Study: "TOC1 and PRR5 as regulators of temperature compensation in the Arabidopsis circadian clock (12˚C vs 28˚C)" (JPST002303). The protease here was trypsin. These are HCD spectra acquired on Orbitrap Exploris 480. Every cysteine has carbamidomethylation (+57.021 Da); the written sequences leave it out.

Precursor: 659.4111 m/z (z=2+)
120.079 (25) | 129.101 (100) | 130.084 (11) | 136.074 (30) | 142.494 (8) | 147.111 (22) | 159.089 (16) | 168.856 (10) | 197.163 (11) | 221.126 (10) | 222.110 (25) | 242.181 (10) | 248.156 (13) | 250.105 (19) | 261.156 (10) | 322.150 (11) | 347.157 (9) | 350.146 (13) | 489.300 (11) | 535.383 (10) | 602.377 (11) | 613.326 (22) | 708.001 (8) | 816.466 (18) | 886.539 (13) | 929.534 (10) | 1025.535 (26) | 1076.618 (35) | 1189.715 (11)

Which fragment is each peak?
129.101 (y1-H2O), 1076.618 (y10), 120.079 (imm(F)), 147.111 (y1), 816.466 (y8), 886.539 (b8), 248.156 (y2), 1189.715 (y11), 489.300 (y5), 130.084 (y1-NH3), 602.377 (y6), 242.181 (b2)

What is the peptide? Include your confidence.
KLFLVDLGLATK 99%

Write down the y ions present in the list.
y1, y2, y5, y6, y8, y10 and y11.